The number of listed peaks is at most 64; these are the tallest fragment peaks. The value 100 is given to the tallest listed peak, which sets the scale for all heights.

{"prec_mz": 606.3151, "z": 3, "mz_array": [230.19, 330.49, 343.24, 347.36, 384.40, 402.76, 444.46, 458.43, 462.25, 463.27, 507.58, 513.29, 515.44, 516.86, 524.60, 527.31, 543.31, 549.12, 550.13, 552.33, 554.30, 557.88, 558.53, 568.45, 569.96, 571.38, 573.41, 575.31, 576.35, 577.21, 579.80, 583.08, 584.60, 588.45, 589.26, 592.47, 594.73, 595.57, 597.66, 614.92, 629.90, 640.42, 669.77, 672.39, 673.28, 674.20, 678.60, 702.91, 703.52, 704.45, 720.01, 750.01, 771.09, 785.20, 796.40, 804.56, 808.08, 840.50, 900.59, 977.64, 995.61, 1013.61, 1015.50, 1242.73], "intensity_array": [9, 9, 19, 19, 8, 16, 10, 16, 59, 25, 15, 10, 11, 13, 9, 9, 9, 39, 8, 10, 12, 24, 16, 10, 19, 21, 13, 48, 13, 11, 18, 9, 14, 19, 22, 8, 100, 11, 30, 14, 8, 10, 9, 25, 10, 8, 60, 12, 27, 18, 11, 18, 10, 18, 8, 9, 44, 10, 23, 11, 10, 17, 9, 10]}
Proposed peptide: LAGTDLTLDLTQIDN(deam)GR
Match probability: 0.95
Error: +1.1 ppm
Intensity explained: 50%
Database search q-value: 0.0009
Order not shown by the fragments: L1-T4, D5-L6, N15-R17
Assignments: y3+ at 347.36, y4+ at 462.25, y5+ at 575.31, y6+ at 703.52, y7+ at 804.56, y7++ at 402.76, y9++ at 516.86, y10++ at 573.41, b4+ at 343.24, b6+ at 571.38, b7+ at 672.39, b9+ at 900.59, b10+ at 1013.61, b10++ at 507.58, b11++ at 557.88, b12+ at 1242.73, b13++ at 678.60, y9-NH3+ at 1015.50, y15-H2O++ at 808.08, b8-H2O++ at 384.40, b10-H2O+ at 995.61, b11-H2O++ at 549.12, y4+ M+1 at 463.27, y5+ M+1 at 576.35, b7+ M+1 at 673.28

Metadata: Organisms in this study: Bathymodiolus thermophilus and Bathymodiolus azoricus. The sample: material: gill tissue. The sample was digested using trypsin. MS2 resolution: low (0.5 m/z tolerance).